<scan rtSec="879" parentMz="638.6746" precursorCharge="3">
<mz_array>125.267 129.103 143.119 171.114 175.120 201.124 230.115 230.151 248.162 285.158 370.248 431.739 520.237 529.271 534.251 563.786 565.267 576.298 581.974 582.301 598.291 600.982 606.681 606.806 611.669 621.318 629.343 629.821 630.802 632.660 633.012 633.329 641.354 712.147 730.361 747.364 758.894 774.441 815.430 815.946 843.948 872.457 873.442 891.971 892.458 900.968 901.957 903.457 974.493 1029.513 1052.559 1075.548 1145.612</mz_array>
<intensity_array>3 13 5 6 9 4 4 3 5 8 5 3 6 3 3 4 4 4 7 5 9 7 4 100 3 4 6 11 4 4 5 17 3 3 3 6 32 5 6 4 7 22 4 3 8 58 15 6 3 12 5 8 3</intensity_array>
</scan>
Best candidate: LGGGIGTRGPGETKLETDR (confident, 99%)
Formula: C79H136N26O29
Share of listed intensity explained: 44%
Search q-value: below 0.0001
Protein match: GTPase HflX (hflX, A0A1M6GTI5)
Neutral mass: 1913.002 Da
Order taken from the database: G6-E12, T13-K14, E16-D18
Annotated peaks:
y(1): 175.12
y(4): 520.24
y(5): 633.33
y(7)(2+): 431.74
y(14)(2+): 758.89
y(15)(2+): 815.43
y(16)(2+): 843.95
y(17)(2+): 872.46
y(17)(3+): 581.97
y(18)(2+): 900.97
y(18)(3+): 600.98
b(2): 171.11
b(4): 285.16
b(12): 1052.56
b(14)(2+): 641.35
y(8)-NH3: 974.49
y(18)-H2O(2+): 891.97
y(18)-NH3(2+): 892.46
a(2): 143.12
int(TK): 230.15

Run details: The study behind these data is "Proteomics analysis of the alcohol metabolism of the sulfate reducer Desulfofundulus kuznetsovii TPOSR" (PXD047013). Species: Desulfofundulus sp. TPOSR. Sample details: strain: TPOSR (DSM 110707); genome: GCF_011393055.1; material: cells; treatment: lactate (20 mM) as electron donor; time: mid-exponential phase. The proteins underwent trypsin digestion. Instrument and fragmentation method: Orbitrap Exploris 480, HCD.